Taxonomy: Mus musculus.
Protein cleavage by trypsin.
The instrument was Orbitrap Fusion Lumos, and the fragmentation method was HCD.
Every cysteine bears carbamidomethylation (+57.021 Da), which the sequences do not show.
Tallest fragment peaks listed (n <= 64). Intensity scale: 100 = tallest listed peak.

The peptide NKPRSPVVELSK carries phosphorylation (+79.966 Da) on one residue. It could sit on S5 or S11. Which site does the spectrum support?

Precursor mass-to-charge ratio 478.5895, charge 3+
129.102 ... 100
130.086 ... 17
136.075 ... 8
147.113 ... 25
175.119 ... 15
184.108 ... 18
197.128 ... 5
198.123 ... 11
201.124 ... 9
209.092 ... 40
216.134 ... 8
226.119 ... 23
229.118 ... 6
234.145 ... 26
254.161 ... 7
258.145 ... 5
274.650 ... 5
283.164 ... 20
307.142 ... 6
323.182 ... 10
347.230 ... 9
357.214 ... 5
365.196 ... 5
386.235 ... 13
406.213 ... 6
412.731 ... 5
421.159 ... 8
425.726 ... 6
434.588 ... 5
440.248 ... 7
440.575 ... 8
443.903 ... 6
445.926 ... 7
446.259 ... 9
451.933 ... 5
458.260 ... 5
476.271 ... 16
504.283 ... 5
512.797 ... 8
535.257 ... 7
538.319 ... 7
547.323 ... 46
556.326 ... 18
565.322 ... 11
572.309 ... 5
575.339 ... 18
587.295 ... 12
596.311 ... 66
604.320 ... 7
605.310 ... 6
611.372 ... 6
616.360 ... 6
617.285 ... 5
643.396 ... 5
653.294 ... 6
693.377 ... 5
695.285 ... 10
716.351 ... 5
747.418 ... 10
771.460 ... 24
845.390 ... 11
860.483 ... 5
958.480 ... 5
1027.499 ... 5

Evidence: y2 at 234.145, y5 at 575.339 and y7 at 771.460. Fits S5. Does not fit S11. NKPRS[Phospho]PVVELSK, modified at S5.

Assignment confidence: 99%
Assignments: {"129.102": "y1-H2O", "130.086": "y1-NH3", "147.113": "y1", "197.128": "int(PV)", "201.124": "int(LS)", "216.134": "y2-H2O", "226.119": "b2-NH3", "229.118": "int(VE)", "234.145": "y2", "254.161": "int(PR)", "283.164": "b5-H3PO4 2+", "347.230": "y3", "386.235": "y7 2+", "421.159": "int(PRS[Phospho])", "440.575": "y11 3+", "445.926": "precursor-H3PO4 3+", "446.259": "precursor-H3PO4 3+ isotope", "458.260": "y4-H2O", "476.271": "y4", "547.323": "y10-H3PO4 2+", "565.322": "b5-H3PO4", "575.339": "y5", "596.311": "y10 2+", "611.372": "y11-H3PO4 2+", "716.351": "int(PRS[Phospho]PVV)", "771.460": "y7", "958.480": "b8"}